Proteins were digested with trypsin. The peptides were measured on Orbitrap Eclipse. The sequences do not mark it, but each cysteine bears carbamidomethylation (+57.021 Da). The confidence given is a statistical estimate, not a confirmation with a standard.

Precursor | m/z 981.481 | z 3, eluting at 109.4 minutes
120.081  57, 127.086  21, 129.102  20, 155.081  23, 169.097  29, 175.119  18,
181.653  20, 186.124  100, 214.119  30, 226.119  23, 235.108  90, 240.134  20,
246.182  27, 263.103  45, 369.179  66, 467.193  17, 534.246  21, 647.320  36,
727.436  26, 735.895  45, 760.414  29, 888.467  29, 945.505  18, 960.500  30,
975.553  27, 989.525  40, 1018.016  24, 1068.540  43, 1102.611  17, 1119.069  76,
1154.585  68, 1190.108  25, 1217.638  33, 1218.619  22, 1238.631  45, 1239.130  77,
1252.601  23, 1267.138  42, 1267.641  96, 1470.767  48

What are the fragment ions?
- y2, 246.182
- y7, 727.436
- y9, 975.553
- y12, 1218.619
- y17^2, 960.500
- y18^2, 1018.016
- y19^2, 1068.540
- y20^2, 1119.069
- y21^2, 1154.585
- y22^2, 1190.108
- y23^2, 1238.631
- y24^2, 1267.138
- b2, 263.103
- b4, 467.193
- y1-H2O, 129.102
- a2, 235.108
- GP-CO internal, 127.086
- GP internal, 155.081
- PA internal, 169.097
- GPA internal, 226.119
- PAA internal, 240.134
- PAAE internal, 369.179
- immonium F, 120.081
- y23^2 iso1, 1239.130
- y24^2 iso1, 1267.641

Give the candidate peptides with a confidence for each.
DFFGPAATTDWYRPVAGDFTPAAEIVK
Confidence in the match: 99%